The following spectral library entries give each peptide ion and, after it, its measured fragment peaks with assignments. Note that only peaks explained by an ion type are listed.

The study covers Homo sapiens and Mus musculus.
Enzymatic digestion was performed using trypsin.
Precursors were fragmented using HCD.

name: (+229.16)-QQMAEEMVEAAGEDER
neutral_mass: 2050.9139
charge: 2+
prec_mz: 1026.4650
158.09;6 (y1-NH3+)
175.12;32 (y1+)
230.17;56 (cleaved tag)
245.08;4 (internal-ED)
259.09;4 (internal-EE)
286.15;5 (y2-H2O+)
287.13;6 (y2-NH3+)
304.16;100 (y2+)
330.23;24 (a1+)
358.23;35 (b1+)
402.16;6 (y3-NH3+)
419.19;8 (y3+)
458.29;7 (a2+)
486.29;35 (b2+)
588.23;4 (y5-NH3+)
589.33;8 (a3+)
605.25;5 (y5+)
617.33;20 (b3+)
676.28;10 (y6+)
688.36;13 (b4+)
747.33;19 (y7+)
789.42;4 (a5+)
817.41;24 (b5+)
876.36;4 (y8+)
918.45;5 (a6+)
946.45;34 (b6+)
975.42;5 (y9+)
1049.49;5 (a7+)
1077.49;20 (b7+)
1106.48;11 (y10+)
1176.55;8 (b8+)
1235.51;12 (y11+)
1305.60;11 (b9+)
1364.57;9 (y12+)
1376.65;6 (b10+)
1435.60;9 (y13+)
1566.64;12 (y14+)
1677.69;5 (y15-NH3+)
1694.68;4 (y15+)
1748.79;4 (b14+)
END
Conf.: confident

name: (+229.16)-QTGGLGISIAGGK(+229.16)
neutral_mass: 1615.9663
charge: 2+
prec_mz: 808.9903
230.17;100 (cleaved tag)
330.23;16 (a1+)
358.23;28 (b1+)
376.28;23 (y1+)
431.28;4 (a2+)
433.30;8 (y2+)
459.28;8 (b2+)
490.32;21 (y3+)
514.32;4 (y9-NH3++)
516.30;7 (b3+)
561.36;24 (y4+)
573.32;13 (b4+)
657.41;11 (y5-NH3+)
674.44;7 (y5+)
686.40;13 (b5+)
743.43;22 (b6+)
761.47;21 (y6+)
800.48;6 (precursor-NH3++)
828.51;8 (a7+)
839.48;6 (b7-NH3+)
856.51;12 (b7+)
874.56;5 (y7+)
931.58;11 (y8+)
943.54;17 (b8+)
1038.62;4 (b9-H2O+)
1056.63;7 (b9+)
1127.65;7 (b10+)
1158.70;5 (y11+)
END
Conf.: confident